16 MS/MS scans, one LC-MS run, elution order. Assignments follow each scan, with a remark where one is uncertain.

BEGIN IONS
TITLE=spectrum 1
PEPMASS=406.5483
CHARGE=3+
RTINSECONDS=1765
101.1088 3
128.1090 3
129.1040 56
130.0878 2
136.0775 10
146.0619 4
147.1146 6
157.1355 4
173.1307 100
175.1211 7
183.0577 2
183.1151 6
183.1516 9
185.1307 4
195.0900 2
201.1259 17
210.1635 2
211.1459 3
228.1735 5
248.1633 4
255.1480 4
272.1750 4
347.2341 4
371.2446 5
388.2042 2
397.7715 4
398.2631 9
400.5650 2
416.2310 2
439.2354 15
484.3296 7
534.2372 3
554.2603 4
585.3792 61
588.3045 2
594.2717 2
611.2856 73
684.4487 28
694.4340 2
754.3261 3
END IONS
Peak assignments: 101.11: immonium K, 129.10: y1-H2O, 130.09: y1-NH3, 136.08: immonium Y, 147.11: y1, 201.13: a2, 248.16: y2, 347.23: y3, 534.24: b5-H2O, 754.33: b7-H2O
Proposed sequence: EVGHEYGVVTK
Conf.: 0.90
Modifications: none
Chemical formula: C54H84N14O18
Bond coverage: 3 of 10
Residues whose order the peaks leave open: E1-V8

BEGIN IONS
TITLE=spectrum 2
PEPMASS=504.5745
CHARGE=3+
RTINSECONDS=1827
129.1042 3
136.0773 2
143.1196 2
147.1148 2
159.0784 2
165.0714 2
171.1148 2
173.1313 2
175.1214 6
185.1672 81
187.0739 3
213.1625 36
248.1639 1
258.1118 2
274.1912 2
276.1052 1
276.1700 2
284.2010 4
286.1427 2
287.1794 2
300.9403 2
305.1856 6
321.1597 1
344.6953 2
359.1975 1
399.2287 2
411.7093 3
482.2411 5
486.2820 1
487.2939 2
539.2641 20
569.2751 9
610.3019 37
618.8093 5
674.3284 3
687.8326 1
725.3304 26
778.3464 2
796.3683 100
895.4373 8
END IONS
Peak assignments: 136.08: immonium Y, 175.12: y1, 276.11: b2, 287.18: y4²⁺, 344.70: y5²⁺, 569.28: y9²⁺, 610.30: y10-NH3²⁺, 618.81: y10²⁺, 674.33: y11-NH3²⁺
Proposed sequence: M[Oxidation]QVGYNDDEIRR
Conf.: 0.90
Modifications: oxidation on M1
Chemical formula: C61H98N20O23S
Bond coverage: 5 of 11
Residues whose order the peaks leave open: M1-Q2, G4-D7, E9-R11

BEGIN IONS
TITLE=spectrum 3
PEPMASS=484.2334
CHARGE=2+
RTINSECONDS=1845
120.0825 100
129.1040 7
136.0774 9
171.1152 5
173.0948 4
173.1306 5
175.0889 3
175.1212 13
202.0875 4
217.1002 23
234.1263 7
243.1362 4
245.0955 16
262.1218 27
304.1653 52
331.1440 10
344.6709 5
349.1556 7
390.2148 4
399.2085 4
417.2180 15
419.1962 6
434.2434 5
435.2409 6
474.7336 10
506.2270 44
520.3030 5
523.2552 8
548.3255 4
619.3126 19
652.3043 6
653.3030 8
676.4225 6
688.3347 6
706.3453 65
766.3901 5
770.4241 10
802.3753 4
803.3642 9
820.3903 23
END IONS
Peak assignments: 120.08: immonium F, 175.12: y1, 234.13: a2, 245.10: b2-NH3, 262.12: b2, 304.17: y2, 331.14: b3-H2O, 344.67: y6-H2O²⁺, 349.16: b3, 419.20: y3, 506.23: y4, 619.31: y5, 688.33: y6-H2O, 706.35: y6, 802.38: y7-H2O, 803.36: y7-NH3, 820.39: y7
Proposed sequence: FNSLSDER
Conf.: 0.99
Modifications: none
Chemical formula: C40H62N12O16
Bond coverage: 7 of 7
Residues whose order the peaks leave open: none

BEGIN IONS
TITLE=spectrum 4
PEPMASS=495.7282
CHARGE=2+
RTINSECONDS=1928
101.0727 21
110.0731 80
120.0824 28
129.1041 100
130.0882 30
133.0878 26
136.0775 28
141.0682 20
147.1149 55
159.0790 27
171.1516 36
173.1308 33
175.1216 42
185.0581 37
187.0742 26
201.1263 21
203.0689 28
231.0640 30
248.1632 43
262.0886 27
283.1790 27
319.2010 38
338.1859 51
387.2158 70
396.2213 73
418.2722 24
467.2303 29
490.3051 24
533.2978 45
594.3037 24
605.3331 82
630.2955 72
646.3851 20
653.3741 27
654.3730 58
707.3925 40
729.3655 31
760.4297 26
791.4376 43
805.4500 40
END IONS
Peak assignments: 136.08: immonium Y, 175.12: y1, 262.09: b2, 338.19: y2, 467.23: y3, 630.30: y4, 729.37: y5
Proposed sequence: M[Oxidation]NVYEYR
Conf.: 0.99
Modifications: oxidation on M1
Chemical formula: C43H63N11O14S
Bond coverage: 5 of 6
Residues whose order the peaks leave open: M1-N2
Probable second peptide in the scan: DDNLDVATK [z=2] - 147.11: y1, 231.06: b2, 248.16: y2, 319.20: y3, 418.27: y4, 533.30: y5, 646.39: y6, 760.43: y7

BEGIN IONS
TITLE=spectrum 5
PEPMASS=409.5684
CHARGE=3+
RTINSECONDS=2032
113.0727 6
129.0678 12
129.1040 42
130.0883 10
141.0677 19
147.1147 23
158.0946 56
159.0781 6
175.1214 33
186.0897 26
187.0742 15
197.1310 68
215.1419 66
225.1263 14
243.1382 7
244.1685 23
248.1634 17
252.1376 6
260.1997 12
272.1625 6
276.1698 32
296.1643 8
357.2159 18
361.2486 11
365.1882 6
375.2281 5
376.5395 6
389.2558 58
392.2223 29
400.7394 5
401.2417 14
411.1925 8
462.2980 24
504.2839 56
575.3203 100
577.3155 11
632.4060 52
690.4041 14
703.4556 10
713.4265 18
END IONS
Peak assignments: 113.07: b2-H2O²⁺, 130.09: y1-NH3, 147.11: y1, 260.20: y2, 357.22: y3-H2O, 375.23: y3
Proposed sequence: NKPLADNVDLK
Conf.: 0.90
Modifications: none
Chemical formula: C53H91N15O18
Bond coverage: 3 of 10
Residues whose order the peaks leave open: N1-V8

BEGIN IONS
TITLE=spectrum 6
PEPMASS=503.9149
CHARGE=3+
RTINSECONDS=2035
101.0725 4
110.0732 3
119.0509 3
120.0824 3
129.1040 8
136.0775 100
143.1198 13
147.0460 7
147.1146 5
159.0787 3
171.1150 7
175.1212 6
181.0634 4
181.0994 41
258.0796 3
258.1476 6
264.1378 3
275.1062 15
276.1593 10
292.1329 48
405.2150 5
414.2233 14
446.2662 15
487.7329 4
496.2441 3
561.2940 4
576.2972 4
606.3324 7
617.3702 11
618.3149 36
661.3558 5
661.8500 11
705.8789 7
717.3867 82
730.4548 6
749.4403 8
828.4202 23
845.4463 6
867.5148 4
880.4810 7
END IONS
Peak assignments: 101.07: immonium Q, 110.07: immonium H, 120.08: immonium F, 159.08: b2, 175.12: y1
Proposed sequence: TGTGTHSLFGTQM[Oxidation]R
Conf.: 0.60

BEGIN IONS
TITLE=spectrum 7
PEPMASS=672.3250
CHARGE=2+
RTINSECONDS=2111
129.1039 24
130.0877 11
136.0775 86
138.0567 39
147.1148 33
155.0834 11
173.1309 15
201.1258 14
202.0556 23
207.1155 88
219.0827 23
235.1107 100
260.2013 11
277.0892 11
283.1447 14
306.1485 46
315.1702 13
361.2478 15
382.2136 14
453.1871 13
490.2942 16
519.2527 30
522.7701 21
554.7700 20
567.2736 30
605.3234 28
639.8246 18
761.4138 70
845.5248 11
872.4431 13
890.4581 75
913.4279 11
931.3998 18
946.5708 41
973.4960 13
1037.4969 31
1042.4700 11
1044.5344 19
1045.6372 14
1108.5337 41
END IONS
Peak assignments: 129.10: y1-H2O, 130.09: y1-NH3, 136.08: immonium Y, 147.11: y1, 207.12: a2, 219.08: internal AM[Oxidation], 235.11: b2, 260.20: y2, 277.09: internal M[Oxidation]E, 306.15: b3, 361.25: y3, 453.19: b4, 490.29: y4, 519.25: y9²⁺, 522.77: y10-CH4SO²⁺, 554.77: y10²⁺, 605.32: y5, 639.82: prec-CH4SO²⁺, 761.41: y7, 872.44: y8-H2O, 890.46: y8, 973.50: y9-CH4SO, 1037.50: y9, 1044.53: y10-CH4SO, 1108.53: y10
Proposed sequence: YAAM[Oxidation]EGVDETIK selected as M+1
Conf.: 0.90
Modifications: oxidation on M4
Chemical formula: C57H91N13O22S
Bond coverage: 9 of 11
Residues whose order the peaks leave open: Y1-A2, G6-V7

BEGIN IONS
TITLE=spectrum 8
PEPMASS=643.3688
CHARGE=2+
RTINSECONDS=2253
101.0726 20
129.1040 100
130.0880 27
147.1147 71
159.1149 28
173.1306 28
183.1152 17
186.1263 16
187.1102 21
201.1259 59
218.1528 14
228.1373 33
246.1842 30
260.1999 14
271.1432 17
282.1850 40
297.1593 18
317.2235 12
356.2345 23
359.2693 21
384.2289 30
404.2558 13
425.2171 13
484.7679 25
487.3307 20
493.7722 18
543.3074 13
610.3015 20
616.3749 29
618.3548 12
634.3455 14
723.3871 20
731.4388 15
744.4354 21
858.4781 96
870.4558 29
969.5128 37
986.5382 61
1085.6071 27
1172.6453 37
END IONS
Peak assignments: 101.07: immonium Q, 129.10: y1-H2O, 130.09: y1-NH3, 147.11: y1, 159.11: internal SV-CO, 173.13: a2, 183.12: b2-H2O, 187.11: internal SV, 201.13: b2, 228.14: internal VQ, 246.18: y2, 282.19: b3-H2O, 359.27: y3, 484.77: y8-H2O²⁺, 487.33: y4, 493.77: y8²⁺, 543.31: y9²⁺, 616.37: y5, 744.44: y6, 858.48: y7, 969.51: y8-NH3, 986.54: y8, 1085.61: y9, 1172.65: y10
Proposed sequence: ISVQNQEQLVK
Conf.: 0.99
Modifications: none
Chemical formula: C55H96N16O19
Bond coverage: 10 of 10
Residues whose order the peaks leave open: none

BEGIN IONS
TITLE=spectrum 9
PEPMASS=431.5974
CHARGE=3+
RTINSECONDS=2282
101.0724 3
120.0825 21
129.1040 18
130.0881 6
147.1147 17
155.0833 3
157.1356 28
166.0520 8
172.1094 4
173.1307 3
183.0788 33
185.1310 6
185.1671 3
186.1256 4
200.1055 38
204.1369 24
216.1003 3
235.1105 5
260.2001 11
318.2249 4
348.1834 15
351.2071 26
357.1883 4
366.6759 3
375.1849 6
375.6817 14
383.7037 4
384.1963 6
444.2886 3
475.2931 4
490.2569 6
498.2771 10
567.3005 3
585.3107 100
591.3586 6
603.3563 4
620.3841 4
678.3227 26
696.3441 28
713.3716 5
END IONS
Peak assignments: 101.07: immonium Q, 120.08: immonium F, 129.10: y1-H2O, 130.09: y1-NH3, 147.11: y1, 260.20: y2, 444.29: b4, 475.29: y4, 591.36: b5, 603.36: y5
Proposed sequence: KTTIFVQSQIK
Conf.: 0.90
Modifications: none
Chemical formula: C59H101N15O17
Bond coverage: 6 of 10
Residues whose order the peaks leave open: K1-I4, S8-Q9

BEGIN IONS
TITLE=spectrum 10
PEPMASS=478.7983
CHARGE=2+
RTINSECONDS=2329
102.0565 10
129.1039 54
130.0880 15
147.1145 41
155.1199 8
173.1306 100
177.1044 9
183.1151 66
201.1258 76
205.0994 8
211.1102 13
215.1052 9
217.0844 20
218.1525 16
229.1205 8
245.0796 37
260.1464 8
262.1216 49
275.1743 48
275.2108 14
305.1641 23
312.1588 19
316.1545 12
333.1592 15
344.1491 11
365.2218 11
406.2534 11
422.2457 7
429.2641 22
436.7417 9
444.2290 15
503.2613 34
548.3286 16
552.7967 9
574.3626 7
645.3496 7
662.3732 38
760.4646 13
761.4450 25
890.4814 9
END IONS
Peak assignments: 129.10: y1-H2O, 130.09: y1-NH3, 147.11: y1, 365.22: b4-H2O, 429.26: y9²⁺, 574.36: y6, 760.46: y8
Proposed sequence: VPSVVIGASK
Conf.: 0.90
Modifications: none
Chemical formula: C43H77N11O13
Bond coverage: 4 of 9
Residues whose order the peaks leave open: S3-V4, V5-S9

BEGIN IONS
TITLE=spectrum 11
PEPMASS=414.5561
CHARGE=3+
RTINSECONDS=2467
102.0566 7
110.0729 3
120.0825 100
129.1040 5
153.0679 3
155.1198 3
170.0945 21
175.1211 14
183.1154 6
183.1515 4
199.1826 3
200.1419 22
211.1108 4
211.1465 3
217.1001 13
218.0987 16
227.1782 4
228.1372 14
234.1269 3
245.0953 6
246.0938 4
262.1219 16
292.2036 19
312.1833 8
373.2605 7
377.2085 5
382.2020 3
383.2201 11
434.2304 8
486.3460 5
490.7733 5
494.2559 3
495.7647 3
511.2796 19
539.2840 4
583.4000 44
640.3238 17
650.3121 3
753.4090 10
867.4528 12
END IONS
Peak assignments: 102.06: immonium E, 110.07: immonium H, 120.08: immonium F, 175.12: y1, 200.14: internal NI-CO, 228.14: internal NI, 234.13: a2, 245.10: b2-NH3, 262.12: b2, 312.18: y2, 377.21: y6²⁺, 383.22: y3, 434.23: y7²⁺, 490.77: y8²⁺, 494.26: y4-NH3, 511.28: y4, 539.28: y9-NH3²⁺, 640.32: y5, 753.41: y6, 867.45: y7
Proposed sequence: FNINLEQAHR
Conf.: 0.99
Modifications: none
Chemical formula: C54H84N18O16
Bond coverage: 8 of 9
Residues whose order the peaks leave open: F1-N2

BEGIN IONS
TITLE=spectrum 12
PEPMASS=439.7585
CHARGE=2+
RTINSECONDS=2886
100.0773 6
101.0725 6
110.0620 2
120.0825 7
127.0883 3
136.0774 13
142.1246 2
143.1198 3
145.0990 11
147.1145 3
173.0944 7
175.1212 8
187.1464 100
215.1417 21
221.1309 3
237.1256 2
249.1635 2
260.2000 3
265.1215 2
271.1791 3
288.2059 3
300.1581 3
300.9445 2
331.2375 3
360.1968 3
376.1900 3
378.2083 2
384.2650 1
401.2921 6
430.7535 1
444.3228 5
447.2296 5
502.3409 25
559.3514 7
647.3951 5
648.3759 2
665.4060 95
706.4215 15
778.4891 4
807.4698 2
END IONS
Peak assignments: 120.08: immonium F, 145.10: a2, 147.11: y1, 173.09: b2, 260.20: y2, 331.24: y3, 430.75: prec-H2O²⁺, 444.32: y4, 559.35: y5, 706.42: y6, 807.47: y7
Proposed sequence: ATFDLAIK
Conf.: 0.99
Modifications: none
Chemical formula: C41H67N9O12
Bond coverage: 7 of 7
Residues whose order the peaks leave open: none
Probable second peptide in the scan: TLYTILR [z=2] - 175.12: y1, 215.14: b2, 288.21: y2, 378.21: b3, 401.29: y3, 502.34: y4, 665.41: y5, 778.49: y6

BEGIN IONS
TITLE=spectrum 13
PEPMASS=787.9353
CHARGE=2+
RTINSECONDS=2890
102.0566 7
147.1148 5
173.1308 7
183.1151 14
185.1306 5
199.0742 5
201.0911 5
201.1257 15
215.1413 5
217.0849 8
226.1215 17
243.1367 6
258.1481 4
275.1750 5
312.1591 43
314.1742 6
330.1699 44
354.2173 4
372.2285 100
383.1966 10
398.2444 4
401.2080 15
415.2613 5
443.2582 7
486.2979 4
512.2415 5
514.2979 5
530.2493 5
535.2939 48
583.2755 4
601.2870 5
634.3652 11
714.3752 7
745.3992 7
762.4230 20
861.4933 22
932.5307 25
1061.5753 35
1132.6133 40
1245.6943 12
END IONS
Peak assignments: 102.06: immonium E, 147.11: y1, 173.13: a2, 183.12: b2-H2O, 185.13: internal LA, 199.07: internal SE-H2O, 201.09: internal AE, 201.13: b2, 215.14: internal EL-CO, 217.08: internal SE, 226.12: internal PQ, 243.14: internal EL, 258.15: y2-NH3, 275.18: y2, 312.16: b3-H2O, 314.17: internal ELA, 330.17: b3, 354.22: y3-H2O, 372.23: y3, 398.24: internal AVQV, 401.21: internal SELA, 415.26: a4, 443.26: b4, 486.30: a5, 514.30: b5, 535.29: y4, 634.37: y5, 714.38: b7, 745.40: y6-NH3, 762.42: y6, 861.49: y7, 932.53: y8, 1061.58: y9, 1132.61: y10, 1245.69: y11
Proposed sequence: LSELAEAVQVYPQK
Conf.: 0.99
Modifications: none
Chemical formula: C71H115N17O23
Bond coverage: 12 of 13
Residues whose order the peaks leave open: L1-S2

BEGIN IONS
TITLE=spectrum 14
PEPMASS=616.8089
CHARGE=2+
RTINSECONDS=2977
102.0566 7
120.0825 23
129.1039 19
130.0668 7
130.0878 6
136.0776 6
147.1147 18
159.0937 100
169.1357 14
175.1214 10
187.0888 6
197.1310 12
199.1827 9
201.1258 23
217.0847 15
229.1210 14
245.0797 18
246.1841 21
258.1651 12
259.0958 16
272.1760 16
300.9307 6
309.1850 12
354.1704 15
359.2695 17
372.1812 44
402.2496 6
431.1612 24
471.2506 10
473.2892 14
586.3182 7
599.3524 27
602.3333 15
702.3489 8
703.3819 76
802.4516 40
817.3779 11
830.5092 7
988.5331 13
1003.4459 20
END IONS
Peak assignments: 102.06: immonium E, 159.09: immonium W, 175.12: y1, 201.13: internal VT, 217.08: a2, 245.08: b2, 402.25: y3, 431.16: b3, 473.29: y4, 602.33: y5, 703.38: y6, 802.45: y7, 988.53: y8
Proposed sequence: DEWVTEALNR
Conf.: 0.99
Modifications: none
Chemical formula: C53H81N15O19
Bond coverage: 7 of 9
Residues whose order the peaks leave open: D1-E2, L8-N9

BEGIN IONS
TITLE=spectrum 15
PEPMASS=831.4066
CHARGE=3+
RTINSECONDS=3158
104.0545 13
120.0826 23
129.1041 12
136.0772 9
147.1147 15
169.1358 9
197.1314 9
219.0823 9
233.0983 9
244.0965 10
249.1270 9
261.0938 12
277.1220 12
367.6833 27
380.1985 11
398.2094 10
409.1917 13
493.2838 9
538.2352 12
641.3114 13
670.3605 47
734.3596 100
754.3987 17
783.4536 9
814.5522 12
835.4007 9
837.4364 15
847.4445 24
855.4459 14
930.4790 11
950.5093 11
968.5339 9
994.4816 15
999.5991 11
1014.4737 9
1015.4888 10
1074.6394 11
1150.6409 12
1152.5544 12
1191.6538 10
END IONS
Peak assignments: 104.05: immonium M, 120.08: immonium F, 169.14: internal PV-CO, 197.13: internal PV, 219.08: internal AM[Oxidation], 244.10: internal QD, 367.68: y6²⁺, 409.19: y3, 538.24: y4, 641.31: b6, 670.36: y6-CH4SO, 734.36: y6, 754.40: b7, 837.44: b8-H2O, 847.44: y7, 855.45: b8, 930.48: y8-CH4SO, 968.53: b9, 994.48: y8, 1152.55: y10
Proposed sequence: AFHDGLLTLQDESAM[Oxidation]LPVESM[Oxidation]R
Conf.: 0.90
Modifications: oxidation on M15 and oxidation on M21
Chemical formula: C106H170N28O37S2
Bond coverage: 10 of 21
Residues whose order the peaks leave open: A1-L6, Q10-E12, S13-A14, P17-V18, S20-R22

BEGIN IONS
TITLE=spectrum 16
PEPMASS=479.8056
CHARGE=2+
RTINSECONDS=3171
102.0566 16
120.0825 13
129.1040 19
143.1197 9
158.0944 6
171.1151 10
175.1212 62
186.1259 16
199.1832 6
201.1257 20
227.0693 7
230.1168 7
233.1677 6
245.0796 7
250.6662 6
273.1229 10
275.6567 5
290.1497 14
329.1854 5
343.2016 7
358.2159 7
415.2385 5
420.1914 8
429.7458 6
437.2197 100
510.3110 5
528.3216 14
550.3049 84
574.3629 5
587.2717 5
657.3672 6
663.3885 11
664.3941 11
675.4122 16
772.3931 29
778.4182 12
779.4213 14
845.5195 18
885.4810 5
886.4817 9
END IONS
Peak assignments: 143.12: a2, 171.12: b2, 574.36: y5, 675.41: y6, 845.52: y8
Proposed sequence: LGITNLLSK
Conf.: 0.90
Modifications: none
Chemical formula: C43H79N11O13
Bond coverage: 4 of 8
Residues whose order the peaks leave open: N5-K9

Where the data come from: The sample: material: bacterial cells; medium: meat simulation medium; time: exponential growth phase. Digest: trypsin. Run on Q Exactive HF-X, fragmented with HCD.